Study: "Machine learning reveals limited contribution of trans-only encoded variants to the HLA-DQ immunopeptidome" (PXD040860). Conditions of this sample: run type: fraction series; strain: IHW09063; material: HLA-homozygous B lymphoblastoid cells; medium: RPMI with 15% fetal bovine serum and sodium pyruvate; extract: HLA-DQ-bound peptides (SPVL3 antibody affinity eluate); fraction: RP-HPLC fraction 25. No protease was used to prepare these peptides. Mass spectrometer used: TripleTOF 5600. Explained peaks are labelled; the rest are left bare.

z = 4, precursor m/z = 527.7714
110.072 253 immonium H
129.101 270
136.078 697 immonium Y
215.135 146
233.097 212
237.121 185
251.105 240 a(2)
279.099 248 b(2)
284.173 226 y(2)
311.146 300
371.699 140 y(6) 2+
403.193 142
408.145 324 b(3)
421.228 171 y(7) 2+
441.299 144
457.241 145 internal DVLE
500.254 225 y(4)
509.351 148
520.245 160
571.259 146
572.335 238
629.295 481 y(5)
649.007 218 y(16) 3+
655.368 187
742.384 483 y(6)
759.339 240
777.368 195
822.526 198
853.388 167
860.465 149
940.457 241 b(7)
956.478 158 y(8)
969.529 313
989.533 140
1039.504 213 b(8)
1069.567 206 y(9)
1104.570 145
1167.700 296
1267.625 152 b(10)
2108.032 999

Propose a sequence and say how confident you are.
1) YDEYLKQVIDVLETDKH - high, 99%

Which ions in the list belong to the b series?
b2, b3, b7, b8 and b10.

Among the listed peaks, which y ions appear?
y2, y4, y5, y6, y7, y8, y9 and y16.

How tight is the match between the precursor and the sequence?
theoretical_mz=527.7691; error=+4.3 ppm.